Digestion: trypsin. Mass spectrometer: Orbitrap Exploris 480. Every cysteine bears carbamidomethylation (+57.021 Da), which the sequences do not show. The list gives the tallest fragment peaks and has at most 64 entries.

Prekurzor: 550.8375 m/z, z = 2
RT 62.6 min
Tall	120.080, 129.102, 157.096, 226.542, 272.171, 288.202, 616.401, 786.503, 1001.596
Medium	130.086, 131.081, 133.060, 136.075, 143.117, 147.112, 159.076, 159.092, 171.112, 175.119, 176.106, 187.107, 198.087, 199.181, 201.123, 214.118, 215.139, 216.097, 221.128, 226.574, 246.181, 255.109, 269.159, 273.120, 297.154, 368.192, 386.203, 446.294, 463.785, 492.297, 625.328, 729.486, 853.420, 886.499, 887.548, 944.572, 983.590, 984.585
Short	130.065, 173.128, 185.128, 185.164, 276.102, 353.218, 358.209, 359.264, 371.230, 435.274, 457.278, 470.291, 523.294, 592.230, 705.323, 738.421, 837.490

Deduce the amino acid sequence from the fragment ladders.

Taking the precursor at m/z 550.8375 with its charge of 2+, we get a neutral mass of 1099.660 Da.

From the C-terminus, the y series, with water plus one proton (19.018) as its origin:
y1 147.112: +128.094 = K
y2 246.181: +99.069 = V
y3 359.264: +113.083 = L/I
y4 446.294: +87.030 = S
y6 616.401: +170.107 = a mass that would fit A + V, or G + L/I
y7 729.486: +113.085 = L/I
y8 786.503: +57.017 = G
y9 887.548: +101.045 = T
y10 944.572: +57.024 = G
y11 1001.596: +57.024 = G
Last y ion to whole peptide (MH+): 99.07 = V

b ions in order from the N-terminus, measured from a proton (1.007):
b ion 157.096: +156.089 = a mass that would fit R, or G + V
b ion 214.118: +57.022 = G

Reading, N- to C-terminus: VGGTGL[gap 170.107]SLVK (unresolved stretches are given as masses). Mass does not tell L from I, so L stands for either.

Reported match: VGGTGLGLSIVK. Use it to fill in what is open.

- GL: calculated 170.106, observed 170.107
The whole peptide comes to 1099.660 Da, against 1099.660 measured.

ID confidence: confident, 99%
Annotated peaks: 129.102 (a2), 130.086 (y1-NH3), 131.081 (internal GT-CO), 143.117 (internal GL-CO), 147.112 (y1), 157.096 (b2), 159.076 (internal GT), 171.112 (internal GL), 173.128 (internal LS-CO), 198.087 (internal GGT-H2O), 201.123 (internal LS), 214.118 (b3), 216.097 (internal GGT), 246.181 (y2), 273.120 (internal GGTG), 297.154 (b4-H2O), 359.264 (y3), 371.230 (internal LGLS), 435.274 (y9-H2O(2+)), 446.294 (y4), 463.785 (y10-H2O(2+)), 492.297 (y11-H2O(2+)), 616.401 (y6), 729.486 (y7), 786.503 (y8), 837.490 (b10-H2O), 887.548 (y9), 944.572 (y10), 983.590 (y11-H2O), 984.585 (y11-H2O 13C), 1001.596 (y11)